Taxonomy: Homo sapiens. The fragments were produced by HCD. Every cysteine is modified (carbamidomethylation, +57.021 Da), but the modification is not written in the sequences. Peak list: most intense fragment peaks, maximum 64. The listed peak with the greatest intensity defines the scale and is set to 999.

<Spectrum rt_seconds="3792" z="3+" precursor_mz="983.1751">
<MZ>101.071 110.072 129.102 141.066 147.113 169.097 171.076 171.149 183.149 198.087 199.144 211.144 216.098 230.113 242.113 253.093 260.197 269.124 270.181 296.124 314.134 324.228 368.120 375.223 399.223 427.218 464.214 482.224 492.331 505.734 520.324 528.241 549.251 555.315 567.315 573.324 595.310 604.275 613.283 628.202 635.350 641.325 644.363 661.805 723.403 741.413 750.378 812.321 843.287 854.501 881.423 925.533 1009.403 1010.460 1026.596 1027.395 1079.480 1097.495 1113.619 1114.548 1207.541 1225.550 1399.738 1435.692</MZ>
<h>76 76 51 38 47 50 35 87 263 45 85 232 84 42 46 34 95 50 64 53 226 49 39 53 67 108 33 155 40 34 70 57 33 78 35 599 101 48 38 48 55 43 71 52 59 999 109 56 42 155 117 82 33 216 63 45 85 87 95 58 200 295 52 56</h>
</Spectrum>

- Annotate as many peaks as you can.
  [(147.113, "y1 +K"), (260.197, "y2 +L"), (375.223, "y3 +D"), (573.324, "y5 +PT"), (644.363, "y6 +A"), (741.413, "y7 +P"), (854.501, "y8 +I"), (925.533, "y9 +A"), (1113.619, "y11 +ST"), (1399.738, "y14 +GTQ"), (199.144, "b2 +VV"), (270.181, "b3 +A"), (520.324, "b5 +LH"), (635.350, "b6 +D"), (750.378, "b7 +D"), (881.423, "b8 +M"), (1010.460, "b9 +E"), (505.734, "b9^2"), (1097.495, "b10 +S"), (549.251, "b10^2"), (1225.550, "b11 +Q"), (613.283, "b11^2"), (661.805, "b12^2 +P"), (1435.692, "b13 +L"), (129.102, "y1-18"), (555.315, "y5-18"), (723.403, "y7-18"), (1079.480, "b10-18"), (1207.541, "b11-18"), (604.275, "b11-18^2"), (171.149, "a2"), (492.331, "a5"), (169.097, "int(PA)"), (183.149, "int(PL-28)"), (198.087, "int(SQ-18)"), (211.144, "int(PL)"), (216.098, "int(SQ)"), (230.113, "int(TQ)"), (253.093, "int(HD)"), (296.124, "int(PTD-18)"), (314.134, "int(PTD)"), (324.228, "int(PLI)"), (368.120, "int(HDD)"), (427.218, "int(PTDL)"), (482.224, "int(PAPTD)"), (595.310, "int(PAPTDL)"), (101.071, "imm. Q"), (110.072, "imm. H")]

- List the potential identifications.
  VVALHDDMESQPLIGTQSTAIPAPTDLK
Probability: 99%

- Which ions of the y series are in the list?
  y1, y2, y3, y5, y6, y7, y8, y9, y11 and y14.

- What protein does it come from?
  Fibronectin (FN1, P02751), residues 1793 to 1820.